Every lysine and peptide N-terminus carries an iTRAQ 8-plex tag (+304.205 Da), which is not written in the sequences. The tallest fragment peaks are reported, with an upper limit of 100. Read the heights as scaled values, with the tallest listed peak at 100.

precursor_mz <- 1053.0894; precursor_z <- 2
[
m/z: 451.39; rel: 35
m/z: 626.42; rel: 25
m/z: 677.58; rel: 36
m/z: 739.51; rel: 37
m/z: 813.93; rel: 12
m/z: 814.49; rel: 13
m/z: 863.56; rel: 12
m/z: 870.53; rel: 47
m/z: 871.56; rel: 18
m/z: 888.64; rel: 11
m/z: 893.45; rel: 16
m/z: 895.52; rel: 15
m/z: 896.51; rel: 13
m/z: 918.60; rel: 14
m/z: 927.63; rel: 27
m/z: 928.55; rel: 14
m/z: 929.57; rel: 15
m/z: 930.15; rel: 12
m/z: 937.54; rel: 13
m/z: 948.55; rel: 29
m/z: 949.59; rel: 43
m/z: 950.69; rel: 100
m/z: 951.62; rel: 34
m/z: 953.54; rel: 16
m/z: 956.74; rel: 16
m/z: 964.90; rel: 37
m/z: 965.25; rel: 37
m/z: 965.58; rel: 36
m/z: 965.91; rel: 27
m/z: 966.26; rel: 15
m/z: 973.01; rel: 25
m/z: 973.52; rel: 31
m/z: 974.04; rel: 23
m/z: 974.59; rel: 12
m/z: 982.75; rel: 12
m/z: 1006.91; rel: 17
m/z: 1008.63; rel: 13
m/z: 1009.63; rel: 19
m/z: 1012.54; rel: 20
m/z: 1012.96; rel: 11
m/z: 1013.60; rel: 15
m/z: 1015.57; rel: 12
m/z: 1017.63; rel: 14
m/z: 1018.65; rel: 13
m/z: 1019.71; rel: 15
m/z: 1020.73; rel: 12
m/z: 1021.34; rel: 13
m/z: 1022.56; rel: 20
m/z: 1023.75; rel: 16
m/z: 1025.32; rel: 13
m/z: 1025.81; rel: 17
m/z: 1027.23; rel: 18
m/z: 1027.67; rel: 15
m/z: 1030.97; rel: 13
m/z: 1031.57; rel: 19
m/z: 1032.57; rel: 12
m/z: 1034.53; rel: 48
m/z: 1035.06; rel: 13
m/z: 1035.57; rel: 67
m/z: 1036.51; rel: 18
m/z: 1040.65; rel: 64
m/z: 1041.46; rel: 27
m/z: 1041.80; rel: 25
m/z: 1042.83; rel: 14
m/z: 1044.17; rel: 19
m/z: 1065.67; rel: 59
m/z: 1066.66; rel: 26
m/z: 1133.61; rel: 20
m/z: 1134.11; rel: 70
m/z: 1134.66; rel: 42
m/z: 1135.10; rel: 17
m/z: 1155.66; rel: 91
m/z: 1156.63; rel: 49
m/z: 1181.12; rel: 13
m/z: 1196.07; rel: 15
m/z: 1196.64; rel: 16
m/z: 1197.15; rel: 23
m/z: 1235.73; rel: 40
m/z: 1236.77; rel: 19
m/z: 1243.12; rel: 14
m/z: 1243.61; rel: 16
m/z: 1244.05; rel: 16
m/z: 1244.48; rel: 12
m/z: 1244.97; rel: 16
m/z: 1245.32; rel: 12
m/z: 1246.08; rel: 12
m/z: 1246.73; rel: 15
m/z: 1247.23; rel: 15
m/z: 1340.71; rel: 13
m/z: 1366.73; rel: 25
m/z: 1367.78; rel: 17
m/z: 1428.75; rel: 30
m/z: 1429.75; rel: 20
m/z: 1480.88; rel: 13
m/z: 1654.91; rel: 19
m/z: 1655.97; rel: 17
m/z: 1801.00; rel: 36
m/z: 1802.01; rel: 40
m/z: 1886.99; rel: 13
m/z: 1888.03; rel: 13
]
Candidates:
  SAYLMGLN(deam)SADLLK (0.99)
Calculated monoisotopic mass: 2104.1700 Da
Precursor error: -2.7 ppm
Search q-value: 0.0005
Measured neutral mass: 2104.164 Da
Peaks accounted for:
950.69	y6
1155.66	b8
1040.65	b7
1065.67	y7
1156.63	b8+i
870.53	b5
1235.73	y9
739.51	b4
677.58	y3
451.39	y1
951.62	y6+i
1428.75	b11
1041.46	b7+i
927.63	b6
1066.66	y7+i
626.42	b3
1366.73	y10
1429.75	b11+i
1022.56	b7-H2O
1236.77	y9+i
1044.17	precursor-H2O^2
1654.91	b13
871.56	b5+i
1367.78	y10+i
1655.97	b13+i
1023.75	b7-H2O+i
928.55	b6+i
863.56	y5

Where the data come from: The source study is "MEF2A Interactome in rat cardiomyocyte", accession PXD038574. The sample analysed here came from Rattus norvegicus. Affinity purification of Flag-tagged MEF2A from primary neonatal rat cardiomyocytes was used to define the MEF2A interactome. Sample details: strain: Sprague Dawley; material: primary neonatal cardiomyocytes; treatment: anti-Flag immunoprecipitation; medium: DMEM/F12 with 10% fetal bovine serum; mixed conditions: 3 Flag-MEF2A transfected and 3 non-transfected control IPs. Digestion was done with trypsin. Setup: Orbitrap Fusion, CID. Fragment tolerance: 0.5 m/z.